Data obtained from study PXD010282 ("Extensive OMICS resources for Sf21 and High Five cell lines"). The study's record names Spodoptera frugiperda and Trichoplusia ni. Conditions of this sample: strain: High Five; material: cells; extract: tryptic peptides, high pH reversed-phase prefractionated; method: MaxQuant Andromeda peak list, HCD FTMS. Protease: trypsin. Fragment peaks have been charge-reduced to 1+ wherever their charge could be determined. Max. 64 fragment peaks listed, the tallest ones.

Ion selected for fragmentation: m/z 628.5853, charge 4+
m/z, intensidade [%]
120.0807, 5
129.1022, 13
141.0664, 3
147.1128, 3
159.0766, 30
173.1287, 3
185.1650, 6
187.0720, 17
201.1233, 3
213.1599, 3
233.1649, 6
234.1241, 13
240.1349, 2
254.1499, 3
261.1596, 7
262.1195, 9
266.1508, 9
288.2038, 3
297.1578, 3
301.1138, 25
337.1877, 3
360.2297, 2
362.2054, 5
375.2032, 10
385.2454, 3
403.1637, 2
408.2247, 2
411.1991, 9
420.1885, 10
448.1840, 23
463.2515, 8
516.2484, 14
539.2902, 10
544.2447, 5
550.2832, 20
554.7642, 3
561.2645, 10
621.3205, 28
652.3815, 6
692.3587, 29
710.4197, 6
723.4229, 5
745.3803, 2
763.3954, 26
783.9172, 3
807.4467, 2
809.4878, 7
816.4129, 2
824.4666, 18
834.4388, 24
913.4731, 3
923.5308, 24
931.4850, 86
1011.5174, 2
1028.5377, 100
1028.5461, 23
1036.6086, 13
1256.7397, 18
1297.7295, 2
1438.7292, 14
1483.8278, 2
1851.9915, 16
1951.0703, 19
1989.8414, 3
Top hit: DANFIVTAIKPAQNPPAAAASTNTK
Confidence: very strong, 99%
Mods: none
Theoretical neutral mass: 2510.3129 Da
Precursor mass error: -0.3 ppm
Bond coverage: 17 of 24
Taxon: Trichoplusia ni
Observed mass: 2510.312 Da
Order taken from the database: D1-A2, T7-I9, P11-N14, N23-T24
Explained peaks: 1028.54 is y11 | 931.49 is y10 | 159.08 is a2 | 692.36 is y7 | 621.32 is y6 | 763.40 is y8 | 301.11 is b3 | 834.44 is y9 | 448.18 is b4 | 550.28 is y5 | 1951.07 is y20 | 187.07 is b2 | 1851.99 is y19 | 1438.73 is y15 | 234.12 is int NF-CO | 129.10 is y1-H2O | 420.19 is a4 | 561.26 is b5 | 375.20 is int NFI | 262.12 is int NF | 266.15 is int PPA | 411.20 is int PAQN | 463.25 is y4 | 261.16 is int FI | 233.16 is int FI-CO | 185.17 is int IV-CO | 544.24 is b5-NH3 | 120.08 is Imm-F | 362.21 is y3 | 297.16 is int PAQ | 783.92 is y16++ | 385.25 is int IVTA | 201.12 is int VT | 913.47 is y10-H2O | 173.13 is int VT-CO | 147.11 is y1 | 337.19 is int PPAA | 213.16 is int IV | 408.22 is int PPAAA | 745.38 is y8-H2O | 240.13 is int PAA | 1011.52 is y11-NH3 | 360.23 is int FIV